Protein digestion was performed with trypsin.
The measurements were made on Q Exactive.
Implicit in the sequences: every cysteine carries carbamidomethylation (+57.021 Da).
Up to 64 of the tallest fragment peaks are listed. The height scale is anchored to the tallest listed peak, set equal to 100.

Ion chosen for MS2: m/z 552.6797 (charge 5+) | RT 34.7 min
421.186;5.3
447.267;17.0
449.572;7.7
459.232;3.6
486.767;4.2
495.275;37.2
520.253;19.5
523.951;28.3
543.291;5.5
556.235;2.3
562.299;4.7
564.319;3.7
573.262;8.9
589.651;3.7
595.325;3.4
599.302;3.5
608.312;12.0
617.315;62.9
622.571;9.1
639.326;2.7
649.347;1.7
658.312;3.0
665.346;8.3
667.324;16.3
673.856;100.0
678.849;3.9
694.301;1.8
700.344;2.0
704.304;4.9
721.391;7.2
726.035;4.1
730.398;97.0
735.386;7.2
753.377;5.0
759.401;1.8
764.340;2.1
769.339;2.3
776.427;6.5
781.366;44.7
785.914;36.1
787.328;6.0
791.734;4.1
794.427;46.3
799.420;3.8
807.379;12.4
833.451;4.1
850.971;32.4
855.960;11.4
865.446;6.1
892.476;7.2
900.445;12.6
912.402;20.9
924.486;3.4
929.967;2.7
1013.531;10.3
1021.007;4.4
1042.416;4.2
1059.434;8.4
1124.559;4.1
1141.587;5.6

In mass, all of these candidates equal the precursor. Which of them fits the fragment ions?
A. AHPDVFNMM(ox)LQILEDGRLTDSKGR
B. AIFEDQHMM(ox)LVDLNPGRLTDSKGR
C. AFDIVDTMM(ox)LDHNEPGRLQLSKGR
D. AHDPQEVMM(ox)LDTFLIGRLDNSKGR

AHPDVFNMM(ox)LQILEDGRLTDSKGR, option A.

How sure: confident
Assignments: 447.267 = y4, 562.299 = y5 +D, 776.427 = y7 +LT, 495.275 = y9++ +GR, 617.315 = y11++ +ED, 673.856 = y12++ +L, 449.572 = y12+++, 730.398 = y13++ +I, 794.427 = y14++ +Q, 850.971 = y15++ +L, 924.486 = y16++ +M(ox), 421.186 = b4, 520.253 = b5 +V, 667.324 = b6 +F, 781.366 = b7 +N, 912.402 = b8 +M, 1059.434 = b9 +M(ox), 759.401 = y7-NH3, 486.767 = y9-NH3++, 608.312 = y11-H2O++, 665.346 = y12-NH3++, 721.391 = y13-H2O++, 785.914 = y14-NH3++, 764.340 = b7-NH3, 1042.416 = b9-NH3, 639.326 = a6, 704.304 = int(PDVFNM)